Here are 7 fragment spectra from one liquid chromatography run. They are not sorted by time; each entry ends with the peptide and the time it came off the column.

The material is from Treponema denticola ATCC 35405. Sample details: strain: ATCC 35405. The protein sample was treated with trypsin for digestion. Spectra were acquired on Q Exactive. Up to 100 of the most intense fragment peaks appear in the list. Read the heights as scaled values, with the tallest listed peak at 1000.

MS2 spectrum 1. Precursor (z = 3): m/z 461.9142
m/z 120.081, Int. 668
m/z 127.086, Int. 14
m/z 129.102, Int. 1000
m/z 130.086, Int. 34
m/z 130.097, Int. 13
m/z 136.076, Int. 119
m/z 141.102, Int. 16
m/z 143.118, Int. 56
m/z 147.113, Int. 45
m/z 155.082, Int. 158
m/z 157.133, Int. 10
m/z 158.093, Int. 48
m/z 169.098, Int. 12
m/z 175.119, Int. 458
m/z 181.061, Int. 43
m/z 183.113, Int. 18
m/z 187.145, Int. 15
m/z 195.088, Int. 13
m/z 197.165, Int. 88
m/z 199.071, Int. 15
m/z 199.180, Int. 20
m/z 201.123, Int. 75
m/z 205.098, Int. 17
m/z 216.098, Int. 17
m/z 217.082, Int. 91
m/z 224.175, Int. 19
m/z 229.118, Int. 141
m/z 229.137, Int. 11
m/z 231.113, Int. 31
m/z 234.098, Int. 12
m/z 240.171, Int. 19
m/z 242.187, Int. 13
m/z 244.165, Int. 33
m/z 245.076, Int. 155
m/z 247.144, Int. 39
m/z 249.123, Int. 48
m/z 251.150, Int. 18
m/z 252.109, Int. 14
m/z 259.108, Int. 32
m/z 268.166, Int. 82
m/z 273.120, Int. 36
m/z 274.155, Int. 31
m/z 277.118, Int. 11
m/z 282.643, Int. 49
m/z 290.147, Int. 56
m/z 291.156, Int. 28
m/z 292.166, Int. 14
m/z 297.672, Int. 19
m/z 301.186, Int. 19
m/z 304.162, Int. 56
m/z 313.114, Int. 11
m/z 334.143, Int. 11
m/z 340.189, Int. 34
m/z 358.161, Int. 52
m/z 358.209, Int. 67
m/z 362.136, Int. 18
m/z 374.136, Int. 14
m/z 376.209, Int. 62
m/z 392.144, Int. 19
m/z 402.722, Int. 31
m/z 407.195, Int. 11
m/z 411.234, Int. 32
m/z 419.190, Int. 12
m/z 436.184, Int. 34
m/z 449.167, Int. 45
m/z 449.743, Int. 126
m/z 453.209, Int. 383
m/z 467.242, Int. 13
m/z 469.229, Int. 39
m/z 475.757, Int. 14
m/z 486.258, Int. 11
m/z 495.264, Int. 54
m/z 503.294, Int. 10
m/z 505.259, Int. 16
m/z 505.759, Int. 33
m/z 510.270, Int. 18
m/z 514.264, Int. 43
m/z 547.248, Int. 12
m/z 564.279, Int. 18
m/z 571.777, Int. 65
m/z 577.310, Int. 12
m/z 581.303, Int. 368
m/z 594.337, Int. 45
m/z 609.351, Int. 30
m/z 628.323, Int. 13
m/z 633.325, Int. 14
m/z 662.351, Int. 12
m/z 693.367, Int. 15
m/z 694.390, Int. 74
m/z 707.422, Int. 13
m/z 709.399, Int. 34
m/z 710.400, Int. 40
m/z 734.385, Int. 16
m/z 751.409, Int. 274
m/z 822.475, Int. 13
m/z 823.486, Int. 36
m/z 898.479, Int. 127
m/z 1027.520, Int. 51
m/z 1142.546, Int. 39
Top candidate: KLDEFGIKYDR
ID confidence: 99%
Also possible: nothing close
Peak identities:
- 120.081: Imm-F
- 136.076: Imm-Y
- 158.093: y1-NH3
- 175.119: y1
- 201.123: internal LD-CO
- 205.098: internal FG
- 217.082: internal DE-CO
- 224.175: b2-H2O
- 229.118: internal LD
- 242.187: b2
- 245.076: internal DE
- 249.123: internal EF-CO
- 259.108: internal EF-H2O
- 273.120: y2-NH3
- 277.118: internal EF
- 282.643: y4-NH3 2+
- 290.147: y2
- 291.156: y4 2+
- 340.189: b3-NH3
- 358.161: internal LDE
- 374.136: internal DEF-H2O
- 376.209: y6 2+
- 392.144: internal DEF
- 407.195: internal KYD
- 436.184: y3-NH3
- 449.167: internal DEFG
- 449.743: y7 2+
- 453.209: y3
- 469.229: b4-NH3
- 486.258: b4
- 505.259: y8-H2O 2+
- 514.264: y8 2+
- 564.279: y4-NH3
- 571.777: y9 2+
- 581.303: y4
- 628.323: y10 2+
- 633.325: b5
- 694.390: y5
- 734.385: y6-NH3
- 751.409: y6
- 898.479: y7
- 1027.520: y8
- 1142.546: y9
Likely co-fragmented peptide: KYPGILTIHGGPK (3+, m/z 460.94): y1 147.113, y2 244.165, b2 292.166, y3 301.186, y4 358.209, y5 495.264, y7 709.399
RT (min): 45.1

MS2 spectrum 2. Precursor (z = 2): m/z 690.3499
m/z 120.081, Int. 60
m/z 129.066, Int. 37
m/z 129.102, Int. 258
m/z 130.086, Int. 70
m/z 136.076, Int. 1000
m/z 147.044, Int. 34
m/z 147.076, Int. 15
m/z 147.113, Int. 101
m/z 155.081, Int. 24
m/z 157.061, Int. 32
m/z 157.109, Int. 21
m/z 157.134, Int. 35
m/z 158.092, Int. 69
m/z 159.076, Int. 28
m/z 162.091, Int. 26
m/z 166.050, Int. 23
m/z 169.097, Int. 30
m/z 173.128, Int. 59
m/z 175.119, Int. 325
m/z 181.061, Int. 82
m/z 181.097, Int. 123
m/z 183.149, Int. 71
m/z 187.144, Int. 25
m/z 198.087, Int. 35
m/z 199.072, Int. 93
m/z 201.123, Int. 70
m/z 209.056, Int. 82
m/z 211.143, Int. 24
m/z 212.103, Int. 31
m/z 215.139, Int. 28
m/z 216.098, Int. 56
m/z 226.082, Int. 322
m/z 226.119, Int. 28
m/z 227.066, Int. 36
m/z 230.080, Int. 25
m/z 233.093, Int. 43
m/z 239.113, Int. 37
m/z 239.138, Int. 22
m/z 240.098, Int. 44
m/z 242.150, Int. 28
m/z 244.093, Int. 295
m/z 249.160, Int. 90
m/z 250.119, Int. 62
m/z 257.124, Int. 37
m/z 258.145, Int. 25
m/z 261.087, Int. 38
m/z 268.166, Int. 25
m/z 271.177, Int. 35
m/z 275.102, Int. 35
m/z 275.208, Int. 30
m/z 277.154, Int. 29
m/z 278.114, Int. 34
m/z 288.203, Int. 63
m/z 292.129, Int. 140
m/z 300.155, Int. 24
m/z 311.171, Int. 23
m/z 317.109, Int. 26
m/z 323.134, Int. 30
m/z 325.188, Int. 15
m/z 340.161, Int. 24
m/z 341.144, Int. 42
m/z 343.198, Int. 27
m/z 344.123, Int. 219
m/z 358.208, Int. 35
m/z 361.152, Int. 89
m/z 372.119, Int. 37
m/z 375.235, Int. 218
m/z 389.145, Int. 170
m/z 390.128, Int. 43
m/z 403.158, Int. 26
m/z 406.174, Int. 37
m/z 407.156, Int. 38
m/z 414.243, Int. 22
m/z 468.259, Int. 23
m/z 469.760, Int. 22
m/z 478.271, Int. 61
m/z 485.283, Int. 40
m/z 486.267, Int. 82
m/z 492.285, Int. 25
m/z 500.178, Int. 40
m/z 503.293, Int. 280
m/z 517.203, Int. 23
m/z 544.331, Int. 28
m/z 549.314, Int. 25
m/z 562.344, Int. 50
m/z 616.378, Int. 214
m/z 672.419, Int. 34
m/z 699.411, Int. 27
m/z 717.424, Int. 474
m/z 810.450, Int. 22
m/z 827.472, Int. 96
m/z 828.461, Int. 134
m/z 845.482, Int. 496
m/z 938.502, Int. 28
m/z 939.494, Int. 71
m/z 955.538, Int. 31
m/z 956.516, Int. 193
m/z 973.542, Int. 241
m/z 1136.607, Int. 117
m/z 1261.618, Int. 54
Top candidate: ENYQQTIQSIR
ID confidence: 99%
Also possible: nothing close
Peak identities:
- 136.076: Imm-Y
- 157.109: y1-H2O
- 158.092: y1-NH3
- 173.128: internal SI-CO
- 175.119: y1
- 187.144: internal TI-CO
- 201.123: internal SI
- 215.139: internal TI
- 216.098: a2
- 226.082: b2-H2O
- 227.066: b2-NH3
- 242.150: internal IQ
- 244.093: b2
- 250.119: internal NY-CO
- 257.124: internal QQ
- 271.177: y2-NH3
- 278.114: internal NY
- 288.203: y2
- 292.129: internal YQ
- 325.188: internal QTI-H2O
- 343.198: internal QTI
- 358.208: y3-NH3
- 375.235: y3
- 389.145: b3-H2O
- 390.128: b3-NH3
- 406.174: internal NYQ
- 407.156: b3
- 414.243: y7-H2O 2+
- 478.271: y8-H2O 2+
- 485.283: y4-H2O
- 486.267: y4-NH3
- 503.293: y4
- 517.203: b4-H2O
- 616.378: y5
- 699.411: y6-H2O
- 717.424: y6
- 827.472: y7-H2O
- 828.461: y7-NH3
- 845.482: y7
- 955.538: y8-H2O
- 956.516: y8-NH3
- 973.542: y8
- 1136.607: y9
RT (min): 47.9

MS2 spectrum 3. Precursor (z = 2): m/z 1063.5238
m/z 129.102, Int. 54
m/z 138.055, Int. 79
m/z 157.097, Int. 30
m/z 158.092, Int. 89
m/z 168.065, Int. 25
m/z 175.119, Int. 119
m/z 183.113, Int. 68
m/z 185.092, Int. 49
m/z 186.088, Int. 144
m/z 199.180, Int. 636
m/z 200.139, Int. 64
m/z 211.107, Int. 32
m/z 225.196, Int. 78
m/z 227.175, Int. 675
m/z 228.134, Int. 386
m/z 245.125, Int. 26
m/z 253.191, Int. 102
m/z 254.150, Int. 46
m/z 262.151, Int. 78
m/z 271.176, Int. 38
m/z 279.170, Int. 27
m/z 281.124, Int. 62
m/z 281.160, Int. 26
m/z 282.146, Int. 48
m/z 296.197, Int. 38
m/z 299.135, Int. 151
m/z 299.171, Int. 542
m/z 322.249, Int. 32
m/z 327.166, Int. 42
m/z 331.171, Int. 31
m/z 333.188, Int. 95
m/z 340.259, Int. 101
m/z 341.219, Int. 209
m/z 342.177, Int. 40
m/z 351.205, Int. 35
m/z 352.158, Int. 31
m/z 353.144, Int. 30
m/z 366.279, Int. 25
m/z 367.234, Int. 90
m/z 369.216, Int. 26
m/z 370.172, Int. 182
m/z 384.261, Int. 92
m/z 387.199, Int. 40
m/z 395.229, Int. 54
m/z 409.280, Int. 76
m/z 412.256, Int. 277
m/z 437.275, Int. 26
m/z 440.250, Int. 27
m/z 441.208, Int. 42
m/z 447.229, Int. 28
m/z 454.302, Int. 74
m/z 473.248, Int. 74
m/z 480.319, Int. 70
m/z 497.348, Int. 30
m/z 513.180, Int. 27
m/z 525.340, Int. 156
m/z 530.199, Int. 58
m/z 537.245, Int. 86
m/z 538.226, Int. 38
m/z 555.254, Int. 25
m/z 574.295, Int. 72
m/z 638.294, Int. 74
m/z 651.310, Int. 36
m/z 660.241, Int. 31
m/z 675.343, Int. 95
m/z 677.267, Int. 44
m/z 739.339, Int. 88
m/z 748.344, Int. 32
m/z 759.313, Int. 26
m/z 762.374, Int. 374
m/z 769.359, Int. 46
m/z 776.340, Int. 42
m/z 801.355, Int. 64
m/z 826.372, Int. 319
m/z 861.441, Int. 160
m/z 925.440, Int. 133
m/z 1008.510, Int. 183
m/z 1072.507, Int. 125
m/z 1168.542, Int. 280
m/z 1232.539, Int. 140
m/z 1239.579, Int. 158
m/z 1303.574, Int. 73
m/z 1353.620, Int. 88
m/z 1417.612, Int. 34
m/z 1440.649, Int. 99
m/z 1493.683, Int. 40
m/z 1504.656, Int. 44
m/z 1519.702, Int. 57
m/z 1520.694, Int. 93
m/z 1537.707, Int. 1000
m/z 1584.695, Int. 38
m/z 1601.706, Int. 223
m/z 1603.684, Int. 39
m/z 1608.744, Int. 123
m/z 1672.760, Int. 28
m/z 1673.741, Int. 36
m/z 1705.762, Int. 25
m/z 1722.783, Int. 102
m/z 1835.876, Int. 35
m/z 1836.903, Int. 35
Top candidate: IILNAPSNAC[Carbamidomethyl]FVSTTGM[Oxidation]ASR
ID confidence: 99%
Also possible: nothing close
Peak identities:
- 158.092: y1-NH3
- 175.119: y1
- 199.180: a2
- 227.175: b2
- 245.125: y2-NH3
- 262.151: y2
- 281.124: internal PSN-H2O
- 299.135: internal PSN
- 299.171: internal LNA
- 322.249: b3-H2O
- 333.188: y3
- 340.259: b3
- 341.219: internal ILN
- 370.172: internal NAPS
- 412.256: internal ILNA
- 437.275: b4-NH3
- 454.302: b4
- 473.248: y5-CH4SO
- 497.348: a5
- 525.340: b5
- 530.199: internal PSNAC[Carbamidomethyl]
- 537.245: y5
- 574.295: y6-CH4SO
- 638.294: y6
- 675.343: y7-CH4SO
- 677.267: internal PSNAC[Carbamidomethyl]F
- 739.339: y7
- 762.374: y8-CH4SO
- 769.359: y15-CH4SO 2+
- 801.355: y15 2+
- 826.372: y8
- 861.441: y9-CH4SO
- 925.440: y9
- 1008.510: y10-CH4SO
- 1072.507: y10
- 1168.542: y11-CH4SO
- 1232.539: y11
- 1239.579: y12-CH4SO
- 1303.574: y12
- 1353.620: y13-CH4SO
- 1417.612: y13
- 1440.649: y14-CH4SO
- 1504.656: y14
- 1537.707: y15-CH4SO
- 1601.706: y15
- 1608.744: y16-CH4SO
- 1722.783: y17-CH4SO
- 1835.876: y18-CH4SO
RT (min): 64.4

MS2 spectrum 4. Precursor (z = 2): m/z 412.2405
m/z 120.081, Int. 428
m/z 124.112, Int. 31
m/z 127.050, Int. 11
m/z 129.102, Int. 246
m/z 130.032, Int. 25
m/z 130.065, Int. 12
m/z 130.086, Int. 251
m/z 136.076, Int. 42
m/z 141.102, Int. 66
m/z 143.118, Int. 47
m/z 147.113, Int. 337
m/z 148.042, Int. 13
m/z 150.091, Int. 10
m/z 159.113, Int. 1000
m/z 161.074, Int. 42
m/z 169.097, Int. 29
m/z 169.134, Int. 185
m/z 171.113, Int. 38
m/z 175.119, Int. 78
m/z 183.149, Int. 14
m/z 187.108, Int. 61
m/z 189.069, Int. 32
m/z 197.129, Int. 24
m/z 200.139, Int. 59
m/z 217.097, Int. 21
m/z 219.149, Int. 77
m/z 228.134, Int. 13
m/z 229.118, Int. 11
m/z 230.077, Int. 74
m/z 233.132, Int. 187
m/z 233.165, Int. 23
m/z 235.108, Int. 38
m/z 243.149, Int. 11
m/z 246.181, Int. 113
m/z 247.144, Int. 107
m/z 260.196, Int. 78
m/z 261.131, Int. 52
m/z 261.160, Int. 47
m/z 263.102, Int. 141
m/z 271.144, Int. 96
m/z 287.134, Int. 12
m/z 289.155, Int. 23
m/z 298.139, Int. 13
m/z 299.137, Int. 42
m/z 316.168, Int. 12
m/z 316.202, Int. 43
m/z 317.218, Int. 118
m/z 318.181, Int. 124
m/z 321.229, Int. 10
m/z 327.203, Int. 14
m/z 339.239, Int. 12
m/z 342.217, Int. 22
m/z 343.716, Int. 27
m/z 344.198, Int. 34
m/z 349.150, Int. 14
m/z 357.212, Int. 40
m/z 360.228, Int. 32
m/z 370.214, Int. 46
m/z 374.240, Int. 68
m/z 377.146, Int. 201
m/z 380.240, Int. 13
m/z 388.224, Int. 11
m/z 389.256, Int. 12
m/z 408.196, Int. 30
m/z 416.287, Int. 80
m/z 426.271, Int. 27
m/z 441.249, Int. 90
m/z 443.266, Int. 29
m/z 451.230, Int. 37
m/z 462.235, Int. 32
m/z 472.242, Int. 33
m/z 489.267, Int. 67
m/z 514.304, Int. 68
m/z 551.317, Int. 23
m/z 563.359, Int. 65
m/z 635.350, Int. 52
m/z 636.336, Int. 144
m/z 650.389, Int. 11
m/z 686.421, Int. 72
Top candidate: M[Oxidation]LFVAVK
ID confidence: 99%
Also possible: nothing close
Peak identities:
- 120.081: Imm-F
- 129.102: y1-H2O
- 130.086: y1-NH3
- 147.113: y1
- 197.129: b2-CH4SO
- 233.132: a2
- 246.181: y2
- 261.131: b2
- 317.218: y3
- 318.181: internal FVA
- 344.198: b3-CH4SO
- 360.228: internal LFV
- 380.240: p-CH4SO 2+
- 408.196: b3
- 416.287: y4
- 443.266: b4-CH4SO
- 514.304: b5-CH4SO
- 563.359: y5
RT (min): 50.8

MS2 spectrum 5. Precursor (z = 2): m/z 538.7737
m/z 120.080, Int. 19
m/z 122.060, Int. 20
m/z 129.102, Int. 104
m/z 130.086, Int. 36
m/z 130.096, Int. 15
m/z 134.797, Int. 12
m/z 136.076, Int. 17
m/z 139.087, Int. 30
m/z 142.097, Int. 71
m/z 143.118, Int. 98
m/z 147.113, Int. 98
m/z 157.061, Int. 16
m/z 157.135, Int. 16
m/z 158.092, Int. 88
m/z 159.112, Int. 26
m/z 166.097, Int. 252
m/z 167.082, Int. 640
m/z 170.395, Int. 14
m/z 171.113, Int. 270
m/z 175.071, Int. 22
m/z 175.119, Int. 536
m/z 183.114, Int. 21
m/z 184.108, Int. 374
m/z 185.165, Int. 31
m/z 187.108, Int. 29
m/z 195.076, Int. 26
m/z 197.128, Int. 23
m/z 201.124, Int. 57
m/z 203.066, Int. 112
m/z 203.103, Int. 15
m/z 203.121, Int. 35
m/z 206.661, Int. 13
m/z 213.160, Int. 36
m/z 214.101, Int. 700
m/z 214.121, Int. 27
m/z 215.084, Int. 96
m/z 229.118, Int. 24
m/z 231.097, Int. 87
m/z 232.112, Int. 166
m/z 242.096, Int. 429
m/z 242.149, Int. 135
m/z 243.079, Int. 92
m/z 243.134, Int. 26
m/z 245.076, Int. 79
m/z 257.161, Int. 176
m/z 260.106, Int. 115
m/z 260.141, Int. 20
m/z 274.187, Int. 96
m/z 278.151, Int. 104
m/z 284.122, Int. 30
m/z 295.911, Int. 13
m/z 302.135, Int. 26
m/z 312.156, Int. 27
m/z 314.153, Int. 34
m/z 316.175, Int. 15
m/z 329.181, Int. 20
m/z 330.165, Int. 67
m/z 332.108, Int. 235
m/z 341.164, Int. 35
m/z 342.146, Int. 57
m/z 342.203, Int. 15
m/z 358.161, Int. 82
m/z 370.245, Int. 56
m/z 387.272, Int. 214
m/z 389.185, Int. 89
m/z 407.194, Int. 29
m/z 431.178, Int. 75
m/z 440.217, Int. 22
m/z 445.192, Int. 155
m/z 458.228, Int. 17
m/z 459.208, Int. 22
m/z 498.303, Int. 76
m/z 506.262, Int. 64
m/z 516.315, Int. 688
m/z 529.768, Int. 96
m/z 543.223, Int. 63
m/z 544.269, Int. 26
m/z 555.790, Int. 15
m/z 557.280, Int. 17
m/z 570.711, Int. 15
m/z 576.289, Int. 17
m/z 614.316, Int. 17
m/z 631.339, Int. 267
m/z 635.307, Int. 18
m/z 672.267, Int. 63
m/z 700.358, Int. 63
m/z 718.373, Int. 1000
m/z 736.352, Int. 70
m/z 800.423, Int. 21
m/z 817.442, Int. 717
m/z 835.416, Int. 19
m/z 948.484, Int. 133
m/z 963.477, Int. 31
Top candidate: QMVSDELVR
ID confidence: 99%
Also possible: nothing close
Peak identities:
- 158.092: y1-NH3
- 159.112: internal VS-CO
- 175.071: internal SD-CO
- 175.119: y1
- 185.165: internal LV-CO
- 187.108: internal VS
- 203.066: internal SD
- 213.160: internal LV
- 232.112: a2
- 242.096: b2-H2O
- 243.079: b2-NH3
- 243.134: internal EL
- 245.076: internal DE
- 257.161: y2-NH3
- 260.106: b2
- 274.187: y2
- 284.122: internal VSD-H2O
- 302.135: internal VSD
- 316.175: y5 2+
- 332.108: internal SDE
- 341.164: b3-H2O
- 342.146: b3-NH3
- 342.203: internal ELV
- 358.161: internal DEL
- 370.245: y3-NH3
- 387.272: y3
- 431.178: internal VSDE
- 445.192: internal SDEL
- 498.303: y4-H2O
- 516.315: y4
- 529.768: p-H2O 2+
- 543.223: b5-H2O
- 614.316: y5-NH3
- 631.339: y5
- 672.267: b6-H2O
- 700.358: y6-H2O
- 718.373: y6
- 800.423: y7-NH3
- 817.442: y7
- 948.484: y8
RT (min): 45.7

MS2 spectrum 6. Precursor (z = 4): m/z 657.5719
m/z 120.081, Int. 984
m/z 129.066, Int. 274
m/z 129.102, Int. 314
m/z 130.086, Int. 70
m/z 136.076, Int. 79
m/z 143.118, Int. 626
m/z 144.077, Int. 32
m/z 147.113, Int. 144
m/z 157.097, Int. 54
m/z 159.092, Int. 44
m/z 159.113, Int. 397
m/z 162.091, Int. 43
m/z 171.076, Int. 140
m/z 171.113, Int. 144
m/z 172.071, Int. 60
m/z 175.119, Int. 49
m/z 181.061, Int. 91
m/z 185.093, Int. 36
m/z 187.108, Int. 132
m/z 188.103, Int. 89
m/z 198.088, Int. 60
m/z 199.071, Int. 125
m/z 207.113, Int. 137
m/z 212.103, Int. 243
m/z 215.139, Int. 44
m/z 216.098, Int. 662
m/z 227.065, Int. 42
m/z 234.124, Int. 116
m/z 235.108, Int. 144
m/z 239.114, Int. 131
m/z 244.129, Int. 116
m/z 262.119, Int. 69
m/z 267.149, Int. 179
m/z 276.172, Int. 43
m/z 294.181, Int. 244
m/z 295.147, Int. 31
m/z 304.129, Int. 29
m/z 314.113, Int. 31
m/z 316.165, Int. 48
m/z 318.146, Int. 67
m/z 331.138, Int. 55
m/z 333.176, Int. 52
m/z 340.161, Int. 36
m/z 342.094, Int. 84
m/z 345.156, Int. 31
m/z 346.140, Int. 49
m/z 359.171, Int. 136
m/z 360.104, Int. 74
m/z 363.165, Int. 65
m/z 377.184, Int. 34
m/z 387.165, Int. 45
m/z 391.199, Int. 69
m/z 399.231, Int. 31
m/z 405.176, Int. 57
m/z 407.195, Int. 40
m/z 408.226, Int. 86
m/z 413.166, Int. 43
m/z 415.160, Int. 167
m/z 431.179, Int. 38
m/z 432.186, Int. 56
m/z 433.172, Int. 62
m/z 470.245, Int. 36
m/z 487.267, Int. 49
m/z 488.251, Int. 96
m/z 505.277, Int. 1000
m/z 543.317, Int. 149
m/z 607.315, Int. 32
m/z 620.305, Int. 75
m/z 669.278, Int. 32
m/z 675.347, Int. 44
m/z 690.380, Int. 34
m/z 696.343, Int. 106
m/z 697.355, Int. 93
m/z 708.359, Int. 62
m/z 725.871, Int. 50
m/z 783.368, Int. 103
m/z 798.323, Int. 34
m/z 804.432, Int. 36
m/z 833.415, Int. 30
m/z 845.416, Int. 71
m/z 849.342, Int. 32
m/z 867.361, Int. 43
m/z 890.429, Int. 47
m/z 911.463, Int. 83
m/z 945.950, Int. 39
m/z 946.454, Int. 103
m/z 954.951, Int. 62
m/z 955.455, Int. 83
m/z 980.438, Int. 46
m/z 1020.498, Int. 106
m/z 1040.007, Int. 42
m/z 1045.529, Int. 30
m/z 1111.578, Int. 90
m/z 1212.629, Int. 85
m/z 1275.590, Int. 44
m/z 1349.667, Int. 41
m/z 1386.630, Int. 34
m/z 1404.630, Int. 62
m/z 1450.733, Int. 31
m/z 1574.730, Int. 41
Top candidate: TNFSVGIEDDVTHTSIKYDPNFK
ID confidence: 99%
Also possible: nothing close
Peak identities:
- 120.081: Imm-F
- 129.102: y1-H2O
- 130.086: y1-NH3
- 136.076: Imm-Y
- 143.118: internal GI-CO
- 147.113: y1
- 157.097: internal VG
- 159.113: internal SV-CO
- 171.113: internal GI
- 187.108: internal SV
- 188.103: a2
- 198.088: b2-H2O
- 199.071: b2-NH3
- 207.113: internal FS-CO
- 212.103: internal PN
- 216.098: b2
- 234.124: internal NF-CO
- 235.108: internal FS
- 239.114: internal TH
- 244.129: internal SVG
- 262.119: internal NF
- 276.172: y2-H2O
- 294.181: y2
- 340.161: internal THT
- 342.094: internal EDD-H2O
- 345.156: b3-H2O
- 346.140: b3-NH3
- 359.171: internal PNF
- 360.104: internal EDD
- 363.165: b3
- 391.199: y3-NH3
- 407.195: internal KYD
- 408.226: y3
- 431.179: internal DDVT
- 432.186: b4-H2O
- 433.172: b4-NH3
- 487.267: y4-H2O
- 488.251: y4-NH3
- 505.277: y4
- 620.305: y5
- 675.347: y11 2+
- 725.871: y12 2+
- 783.368: y6
- 890.429: y15 2+
- 911.463: y7
- 945.950: y16-H2O 2+
- 954.951: y16 2+
- 955.455: y16 2+ M+1
- 1040.007: y18 2+
- 1111.578: y9
- 1212.629: y10
- 1450.733: y12
RT (min): 67.9

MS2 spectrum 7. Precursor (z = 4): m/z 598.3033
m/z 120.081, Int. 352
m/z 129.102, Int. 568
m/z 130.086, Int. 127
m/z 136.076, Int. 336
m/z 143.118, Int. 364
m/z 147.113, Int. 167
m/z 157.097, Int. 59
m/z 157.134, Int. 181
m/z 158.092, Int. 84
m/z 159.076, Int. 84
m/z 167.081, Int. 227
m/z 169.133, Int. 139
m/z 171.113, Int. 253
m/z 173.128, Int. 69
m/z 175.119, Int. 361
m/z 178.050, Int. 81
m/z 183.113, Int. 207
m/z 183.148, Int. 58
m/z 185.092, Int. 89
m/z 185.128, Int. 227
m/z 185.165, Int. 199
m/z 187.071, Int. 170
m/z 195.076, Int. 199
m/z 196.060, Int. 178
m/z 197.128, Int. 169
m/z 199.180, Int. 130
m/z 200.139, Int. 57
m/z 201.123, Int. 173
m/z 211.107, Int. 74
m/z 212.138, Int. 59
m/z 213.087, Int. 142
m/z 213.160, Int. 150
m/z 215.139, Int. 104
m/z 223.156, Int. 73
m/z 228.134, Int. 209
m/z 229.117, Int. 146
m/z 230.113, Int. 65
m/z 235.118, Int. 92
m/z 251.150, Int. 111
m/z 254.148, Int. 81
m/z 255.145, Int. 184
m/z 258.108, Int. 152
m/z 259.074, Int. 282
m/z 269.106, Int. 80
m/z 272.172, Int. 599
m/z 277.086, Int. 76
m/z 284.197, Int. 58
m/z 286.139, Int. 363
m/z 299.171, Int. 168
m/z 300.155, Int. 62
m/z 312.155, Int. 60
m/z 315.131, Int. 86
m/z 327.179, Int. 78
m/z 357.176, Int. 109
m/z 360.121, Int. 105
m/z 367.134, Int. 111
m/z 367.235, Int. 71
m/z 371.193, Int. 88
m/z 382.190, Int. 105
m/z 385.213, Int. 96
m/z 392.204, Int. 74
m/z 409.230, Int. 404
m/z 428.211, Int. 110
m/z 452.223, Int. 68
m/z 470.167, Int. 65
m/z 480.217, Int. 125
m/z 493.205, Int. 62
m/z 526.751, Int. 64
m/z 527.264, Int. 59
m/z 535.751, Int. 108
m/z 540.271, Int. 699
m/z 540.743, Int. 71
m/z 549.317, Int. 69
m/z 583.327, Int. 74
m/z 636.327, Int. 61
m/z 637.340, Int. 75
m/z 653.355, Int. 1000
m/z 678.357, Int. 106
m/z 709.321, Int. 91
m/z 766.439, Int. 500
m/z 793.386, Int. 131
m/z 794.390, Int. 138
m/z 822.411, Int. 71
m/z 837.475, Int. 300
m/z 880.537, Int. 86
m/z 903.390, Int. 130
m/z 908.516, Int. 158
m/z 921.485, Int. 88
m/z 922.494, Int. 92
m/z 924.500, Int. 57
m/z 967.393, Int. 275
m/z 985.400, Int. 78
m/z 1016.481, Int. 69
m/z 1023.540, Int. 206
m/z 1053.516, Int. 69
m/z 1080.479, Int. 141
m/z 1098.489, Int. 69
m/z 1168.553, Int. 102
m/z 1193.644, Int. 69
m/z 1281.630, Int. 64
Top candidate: EM[Oxidation]TQLHDNIVGLDAAILMHPR
ID confidence: 99%
Also possible: nothing close
Peak identities:
- 158.092: y1-NH3
- 175.119: y1
- 213.087: b2-CH4SO
- 255.145: y2-NH3
- 258.108: internal DAA
- 259.074: b2-H2O
- 272.172: y2
- 277.086: b2
- 286.139: internal GLD
- 300.155: internal LDA
- 327.179: y5 2+
- 357.176: internal GLDA
- 360.121: b3-H2O
- 367.134: internal HDN
- 371.193: internal LDAA
- 382.190: internal LMH
- 392.204: y3-NH3
- 409.230: y3
- 480.217: internal LHDN
- 493.205: b8 2+
- 540.271: y4
- 540.743: b9-H2O 2+
- 636.327: y5-NH3
- 653.355: y5
- 766.439: y6
- 837.475: y7
- 908.516: y8
- 967.393: b8-H2O
- 985.400: b8
- 1023.540: y9
- 1080.479: b9-H2O
- 1098.489: b9
- 1193.644: y11
RT (min): 74.5